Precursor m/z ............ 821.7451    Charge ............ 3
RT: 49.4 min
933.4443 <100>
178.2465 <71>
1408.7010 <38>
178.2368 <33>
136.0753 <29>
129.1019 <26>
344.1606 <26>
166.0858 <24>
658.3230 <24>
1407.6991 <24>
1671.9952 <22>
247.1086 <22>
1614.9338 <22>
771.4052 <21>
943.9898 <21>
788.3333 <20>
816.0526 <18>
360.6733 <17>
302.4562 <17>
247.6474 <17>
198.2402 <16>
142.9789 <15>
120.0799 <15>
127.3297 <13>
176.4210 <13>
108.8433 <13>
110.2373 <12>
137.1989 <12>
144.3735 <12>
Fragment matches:
933.4443  y7
1407.6991  y11
247.1086  b2
658.3230  b6
771.4052  b7
129.1019  y1-H2O
120.0799  immonium F
136.0753  immonium Y
1408.7010  y11 M+1
Best candidate: VM(+15.99)SPNILVGEPYTLPFEEHFK
Posterior probability: 0.90
Elemental formula: C115H171N25O33S | Monoisotopic mass: 2462.2192 Da | Precursor error: -2.3 ppm | Explained intensity: 42% | Protein's organism: Prevotella intermedia | Residues whose order the peaks leave open: V1-M2, S3-I6, V8-E10, P11-L14, P15-K21

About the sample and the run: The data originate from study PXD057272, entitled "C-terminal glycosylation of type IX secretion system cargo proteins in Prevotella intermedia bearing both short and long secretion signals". The sample material stems from Prevotella intermedia ATCC 25611 = DSM 20706. Protein cleavage by trypsin. MS instrument: Orbitrap Fusion Lumos | fragmentation: HCD.